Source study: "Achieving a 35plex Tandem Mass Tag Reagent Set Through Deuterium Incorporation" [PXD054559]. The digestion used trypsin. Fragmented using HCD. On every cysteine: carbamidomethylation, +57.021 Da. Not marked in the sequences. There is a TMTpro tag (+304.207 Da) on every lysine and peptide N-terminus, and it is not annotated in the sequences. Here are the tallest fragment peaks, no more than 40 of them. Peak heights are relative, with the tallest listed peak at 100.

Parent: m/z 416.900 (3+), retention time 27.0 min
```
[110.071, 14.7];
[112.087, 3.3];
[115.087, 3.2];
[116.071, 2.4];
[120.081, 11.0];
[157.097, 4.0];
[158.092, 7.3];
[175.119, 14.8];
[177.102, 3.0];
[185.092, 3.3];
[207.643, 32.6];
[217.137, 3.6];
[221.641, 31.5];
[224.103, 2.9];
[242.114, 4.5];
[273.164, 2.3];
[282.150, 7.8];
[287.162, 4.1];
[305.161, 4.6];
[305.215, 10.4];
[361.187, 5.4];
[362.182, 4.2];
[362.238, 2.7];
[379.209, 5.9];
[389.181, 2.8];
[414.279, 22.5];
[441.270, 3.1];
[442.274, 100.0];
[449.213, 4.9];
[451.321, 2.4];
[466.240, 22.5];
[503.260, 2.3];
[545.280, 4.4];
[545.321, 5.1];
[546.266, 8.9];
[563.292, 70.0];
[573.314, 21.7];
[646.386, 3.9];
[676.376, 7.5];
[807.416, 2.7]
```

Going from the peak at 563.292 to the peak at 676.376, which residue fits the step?
The difference is 113.084, which corresponds to leucine or isoleucine (L/I), residue mass 113.084.

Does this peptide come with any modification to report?
The answer is no.

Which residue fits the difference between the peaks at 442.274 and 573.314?
Between the peaks lies a gap of 131.040, matching methionine (M), for which the residue mass is 131.040.

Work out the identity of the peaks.
mz,ion
110.071,imm. H
112.087,imm. R-NH3
120.081,imm. F
157.097,PS-CO internal
158.092,y1-NH3
175.119,y1
185.092,PS internal
221.641,b1²⁺
224.103,PSG-H2O internal
242.114,PSG internal
282.150,y5²⁺
287.162,b2²⁺
305.161,y2-NH3
305.215,whole tag
362.182,y3-NH3
379.209,y3
389.181,PSGF internal
414.279,a1
442.274,b1
449.213,y4-NH3
466.240,y4
545.280,y5-H2O
545.321,a2
546.266,y5-NH3
563.292,y5
573.314,b2
676.376,y6
807.416,y7

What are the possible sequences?
HMLPSGFR
Certainty: 0.99
Not ruled out: n/a